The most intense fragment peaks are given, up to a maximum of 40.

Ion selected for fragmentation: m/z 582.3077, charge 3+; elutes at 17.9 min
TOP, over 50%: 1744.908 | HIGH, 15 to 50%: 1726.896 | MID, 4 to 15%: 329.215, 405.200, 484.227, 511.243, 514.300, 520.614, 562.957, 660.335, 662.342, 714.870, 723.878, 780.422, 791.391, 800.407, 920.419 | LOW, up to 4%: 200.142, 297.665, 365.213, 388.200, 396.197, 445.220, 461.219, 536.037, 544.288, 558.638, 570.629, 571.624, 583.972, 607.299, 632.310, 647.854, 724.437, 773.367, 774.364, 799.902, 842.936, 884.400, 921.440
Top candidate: ANLKSPLTEEEKNSGK
Match confidence: 0.99
Modifications: none
Mass error: +0.6 ppm
Share of listed intensity explained: 66%
Cleavages seen: 8 of 15
Taxon: Flavobacterium johnsoniae
Measured neutral mass: 1743.901 Da
Assignments: 1744.908 precursor | 714.870 y13-H2O(2+) | 723.878 y13(2+) | 511.243 y9(2+) | 662.342 y6 | 514.300 b5 | 520.614 y14(3+) | 920.419 y8 | 791.391 y7 | 800.407 b15(2+)+i | 780.422 y14(2+) | 607.299 y11-H2O(2+) | 396.197 y7(2+) | 799.902 b15(2+) | 774.364 y7-NH3 | 724.437 b7 | 773.367 y7-H2O | 297.665 b6-NH3(2+)

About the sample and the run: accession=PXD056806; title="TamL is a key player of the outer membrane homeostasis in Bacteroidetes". Material from Flavobacterium johnsoniae was analysed. Enzyme: trypsin. Instrument | timsTOF Pro.